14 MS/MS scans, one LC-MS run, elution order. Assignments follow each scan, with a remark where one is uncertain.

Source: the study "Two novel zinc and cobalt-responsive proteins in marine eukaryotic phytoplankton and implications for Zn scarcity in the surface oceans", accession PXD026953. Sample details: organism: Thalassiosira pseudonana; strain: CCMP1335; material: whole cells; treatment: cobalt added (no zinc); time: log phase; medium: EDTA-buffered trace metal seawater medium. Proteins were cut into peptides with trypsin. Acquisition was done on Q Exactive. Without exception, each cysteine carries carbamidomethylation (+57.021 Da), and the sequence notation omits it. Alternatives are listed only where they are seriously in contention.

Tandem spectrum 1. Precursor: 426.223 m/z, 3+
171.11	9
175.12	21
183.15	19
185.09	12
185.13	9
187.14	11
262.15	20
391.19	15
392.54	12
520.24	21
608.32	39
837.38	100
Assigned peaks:
mz,ion
175.12,y(1) +R
262.15,y(2) +S
391.19,y(3) +E
520.24,y(4) +E
837.38,y(7) +PGY
392.54,y(10)+++ +PLK
171.11,a(2)
Best candidate: TPLKPGYEESR (98%)
Theoretical neutral mass: 1275.6459 Da

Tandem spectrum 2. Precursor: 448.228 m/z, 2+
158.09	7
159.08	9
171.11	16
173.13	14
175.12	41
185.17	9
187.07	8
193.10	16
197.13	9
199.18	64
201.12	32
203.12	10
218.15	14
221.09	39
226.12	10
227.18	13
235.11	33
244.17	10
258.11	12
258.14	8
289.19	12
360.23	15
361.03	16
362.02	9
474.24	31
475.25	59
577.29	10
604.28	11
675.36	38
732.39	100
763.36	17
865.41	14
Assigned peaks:
mz,ion
218.15,y(2) +AK
289.19,y(3) +A
360.23,y(4) +A
475.25,y(5) +D
675.36,y(7) +SI
732.39,y(8) +G
221.09,b(2) +YG
201.12,y(2)-NH3
193.10,a(2)
159.08,int(DA-CO)
187.07,int(DA)
258.11,int(DAA)
Best candidate: YGSIDAAAK (95%)
Theoretical neutral mass: 894.4447 Da

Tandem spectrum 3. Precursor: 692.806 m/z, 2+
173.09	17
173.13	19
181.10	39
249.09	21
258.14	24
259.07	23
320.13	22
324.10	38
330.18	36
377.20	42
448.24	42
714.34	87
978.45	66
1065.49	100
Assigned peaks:
mz,ion
377.20,y(3) +TEK
448.24,y(4) +A
978.45,y(8)
1065.49,y(9) +S
173.09,b(2) +AT
320.13,b(3) +M(ox)
258.14,y(2)-H2O
249.09,int(TM(ox))
Best candidate: ATM(ox)STNWEATEK (90%)
Theoretical neutral mass: 1383.5976 Da

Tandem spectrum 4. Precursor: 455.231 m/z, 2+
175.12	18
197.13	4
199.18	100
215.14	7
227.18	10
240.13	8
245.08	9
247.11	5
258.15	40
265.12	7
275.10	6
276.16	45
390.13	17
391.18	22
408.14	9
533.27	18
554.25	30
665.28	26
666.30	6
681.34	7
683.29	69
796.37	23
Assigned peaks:
mz,ion
276.16,y(2) +EK
391.18,y(3) +D
554.25,y(4) +Y
683.29,y(5) +E
796.37,y(6) +I
227.18,b(2) +LI
258.15,y(2)-H2O
665.28,y(5)-H2O
199.18,a(2)
245.08,int(DE)
390.13,int(EYD-H2O)
408.14,int(EYD)
Best candidate: LIEYDEK (95%)
Theoretical neutral mass: 908.4491 Da

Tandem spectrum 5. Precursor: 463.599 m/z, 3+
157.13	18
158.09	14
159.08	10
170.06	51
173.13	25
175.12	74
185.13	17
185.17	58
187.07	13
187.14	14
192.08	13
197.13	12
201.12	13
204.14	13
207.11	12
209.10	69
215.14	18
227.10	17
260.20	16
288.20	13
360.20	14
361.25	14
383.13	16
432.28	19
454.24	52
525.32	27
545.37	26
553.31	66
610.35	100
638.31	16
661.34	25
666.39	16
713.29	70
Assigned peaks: none made
Best candidate: no confident match

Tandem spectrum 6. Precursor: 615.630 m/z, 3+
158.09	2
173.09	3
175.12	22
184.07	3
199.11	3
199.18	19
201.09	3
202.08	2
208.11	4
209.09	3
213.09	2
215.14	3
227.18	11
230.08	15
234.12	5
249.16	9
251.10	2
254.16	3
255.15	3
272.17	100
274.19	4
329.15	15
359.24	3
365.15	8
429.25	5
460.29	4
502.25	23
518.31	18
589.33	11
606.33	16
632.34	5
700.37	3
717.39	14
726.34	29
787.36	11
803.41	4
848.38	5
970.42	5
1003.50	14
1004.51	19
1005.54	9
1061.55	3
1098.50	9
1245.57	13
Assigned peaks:
mz,ion
175.12,y(1) +R
272.17,y(2) +P
230.08,b(2) +ND
329.15,b(3) +V
848.38,b(7)
787.36,b(13)++
158.09,y(1)-NH3
254.16,y(2)-H2O
255.15,y(2)-NH3
202.08,a(2)
726.34,int(PEIDRD)
Best candidate: NDVFKEDPEIDRDPR (75%)

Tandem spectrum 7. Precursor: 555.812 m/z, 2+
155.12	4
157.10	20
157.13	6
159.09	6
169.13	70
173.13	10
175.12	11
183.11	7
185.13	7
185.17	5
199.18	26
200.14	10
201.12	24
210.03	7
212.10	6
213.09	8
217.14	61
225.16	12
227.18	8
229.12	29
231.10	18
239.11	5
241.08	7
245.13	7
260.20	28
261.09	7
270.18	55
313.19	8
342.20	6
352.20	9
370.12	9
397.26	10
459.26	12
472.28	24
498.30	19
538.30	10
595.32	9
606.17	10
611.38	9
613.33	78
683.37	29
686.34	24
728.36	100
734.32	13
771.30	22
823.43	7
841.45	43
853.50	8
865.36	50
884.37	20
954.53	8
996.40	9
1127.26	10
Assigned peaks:
mz,ion
459.26,y(5)
613.33,y(7) +GP
728.36,y(8) +D
841.45,y(9) +L
954.53,y(10) +I
157.10,b(2) +GV
270.18,b(3) +I
538.30,y(6)-H2O
595.32,y(7)-H2O
823.43,y(9)-H2O
342.20,int(ILD)
Best candidate: GVILDGPPGTGK (90%)
Theoretical neutral mass: 1109.6081 Da

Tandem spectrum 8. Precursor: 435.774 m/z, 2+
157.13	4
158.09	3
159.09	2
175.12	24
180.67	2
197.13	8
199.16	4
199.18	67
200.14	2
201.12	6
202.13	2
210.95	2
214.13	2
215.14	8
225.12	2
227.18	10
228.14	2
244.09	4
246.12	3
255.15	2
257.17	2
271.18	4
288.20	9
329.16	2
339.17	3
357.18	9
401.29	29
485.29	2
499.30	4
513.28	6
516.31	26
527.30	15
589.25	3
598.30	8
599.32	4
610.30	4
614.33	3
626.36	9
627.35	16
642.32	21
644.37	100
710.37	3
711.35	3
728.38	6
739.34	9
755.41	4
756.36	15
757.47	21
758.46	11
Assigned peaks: none made
Best candidate: no reliable match

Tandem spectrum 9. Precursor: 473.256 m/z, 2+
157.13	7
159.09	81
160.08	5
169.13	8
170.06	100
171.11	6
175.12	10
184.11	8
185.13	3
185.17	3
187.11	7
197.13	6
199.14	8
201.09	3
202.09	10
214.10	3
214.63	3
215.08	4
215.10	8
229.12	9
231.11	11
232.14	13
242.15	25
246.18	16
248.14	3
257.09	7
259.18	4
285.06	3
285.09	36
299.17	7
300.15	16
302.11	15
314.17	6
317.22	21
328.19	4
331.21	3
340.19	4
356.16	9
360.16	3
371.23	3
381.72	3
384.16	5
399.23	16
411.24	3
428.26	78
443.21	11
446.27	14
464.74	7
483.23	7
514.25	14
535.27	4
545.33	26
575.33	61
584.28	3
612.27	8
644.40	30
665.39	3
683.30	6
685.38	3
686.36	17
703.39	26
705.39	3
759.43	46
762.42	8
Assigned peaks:
mz,ion
246.18,y(2) +VK
317.22,y(3) +A
446.27,y(4) +E
545.33,y(5) +V
644.40,y(6) +V
759.43,y(7) +D
302.11,b(2) +WD
464.74,p-NH3++
300.15,int(VEA)
314.17,int(DVV)
328.19,int(VVE)
399.23,int(VVEA)
443.21,int(DVVE)
159.09,imm(W)
Best candidate: WDVVEAVK (98%)
Theoretical neutral mass: 944.4967 Da

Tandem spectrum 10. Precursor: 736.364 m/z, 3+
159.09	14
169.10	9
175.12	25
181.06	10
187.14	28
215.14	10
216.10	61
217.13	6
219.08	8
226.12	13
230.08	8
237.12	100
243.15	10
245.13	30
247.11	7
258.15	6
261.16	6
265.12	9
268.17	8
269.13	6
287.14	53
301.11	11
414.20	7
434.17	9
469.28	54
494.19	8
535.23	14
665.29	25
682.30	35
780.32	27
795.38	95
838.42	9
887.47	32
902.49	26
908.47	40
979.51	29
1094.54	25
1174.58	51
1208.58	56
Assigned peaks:
mz,ion
665.29,y(7)
780.32,y(8) +D
1174.58,y(12)
887.47,y(17)++
216.10,b(2) +SQ
287.14,b(3) +A
434.17,b(4) +M(ox)
269.13,b(3)-H2O
Best candidate: SQAM(ox)PFLNKPALLDGSMAGDK (90%)
Theoretical neutral mass: 2206.0762 Da

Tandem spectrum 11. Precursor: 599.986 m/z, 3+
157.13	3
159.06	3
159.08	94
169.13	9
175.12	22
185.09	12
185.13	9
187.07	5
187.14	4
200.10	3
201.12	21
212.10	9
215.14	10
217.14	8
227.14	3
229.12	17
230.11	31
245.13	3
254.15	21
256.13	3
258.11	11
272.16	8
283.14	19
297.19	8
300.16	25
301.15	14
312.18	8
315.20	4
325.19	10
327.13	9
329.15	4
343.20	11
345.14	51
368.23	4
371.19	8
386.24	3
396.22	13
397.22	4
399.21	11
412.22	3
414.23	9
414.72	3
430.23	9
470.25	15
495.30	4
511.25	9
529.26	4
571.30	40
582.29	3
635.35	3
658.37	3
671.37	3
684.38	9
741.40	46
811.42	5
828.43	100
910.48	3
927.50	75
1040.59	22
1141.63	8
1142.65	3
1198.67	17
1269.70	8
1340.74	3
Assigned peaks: none made
Best candidate: no confident match

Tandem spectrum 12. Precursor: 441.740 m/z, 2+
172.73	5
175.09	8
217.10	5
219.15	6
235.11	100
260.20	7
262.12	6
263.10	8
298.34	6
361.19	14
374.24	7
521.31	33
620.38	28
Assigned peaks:
mz,ion
260.20,y(2) +LK
374.24,y(3) +N
521.31,y(4) +F
620.38,y(5) +V
263.10,b(2) +DF
235.11,a(2)
262.12,int(FN)
361.19,int(VFN)
Best candidate: DFVFNLK (90%)
Theoretical neutral mass: 881.4647 Da

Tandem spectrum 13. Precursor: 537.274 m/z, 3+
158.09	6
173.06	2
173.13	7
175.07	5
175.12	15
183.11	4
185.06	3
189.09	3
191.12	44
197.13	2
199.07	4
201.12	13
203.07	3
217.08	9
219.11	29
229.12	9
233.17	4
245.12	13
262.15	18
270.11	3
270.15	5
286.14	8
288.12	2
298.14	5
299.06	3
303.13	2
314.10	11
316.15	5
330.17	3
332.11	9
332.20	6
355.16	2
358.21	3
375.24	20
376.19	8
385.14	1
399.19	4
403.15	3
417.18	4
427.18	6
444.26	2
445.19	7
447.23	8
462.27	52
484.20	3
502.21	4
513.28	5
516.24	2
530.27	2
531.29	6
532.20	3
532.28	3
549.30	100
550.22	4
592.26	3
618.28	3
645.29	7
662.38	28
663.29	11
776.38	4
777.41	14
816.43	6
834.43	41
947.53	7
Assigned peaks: none made
Best candidate: none found

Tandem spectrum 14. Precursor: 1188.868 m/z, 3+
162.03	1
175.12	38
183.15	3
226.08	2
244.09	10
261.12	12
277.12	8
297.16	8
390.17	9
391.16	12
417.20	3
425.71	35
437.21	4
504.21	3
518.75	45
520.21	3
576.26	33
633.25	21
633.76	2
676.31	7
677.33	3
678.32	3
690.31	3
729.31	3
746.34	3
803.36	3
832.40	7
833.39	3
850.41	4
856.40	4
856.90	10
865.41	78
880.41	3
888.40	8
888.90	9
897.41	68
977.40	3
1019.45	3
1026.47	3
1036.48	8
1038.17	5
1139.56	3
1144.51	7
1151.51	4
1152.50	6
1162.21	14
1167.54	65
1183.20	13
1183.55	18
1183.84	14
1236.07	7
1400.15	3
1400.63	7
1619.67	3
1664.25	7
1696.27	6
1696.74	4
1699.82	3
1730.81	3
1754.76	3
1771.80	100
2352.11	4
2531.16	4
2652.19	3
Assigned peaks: none made
Best candidate: unassigned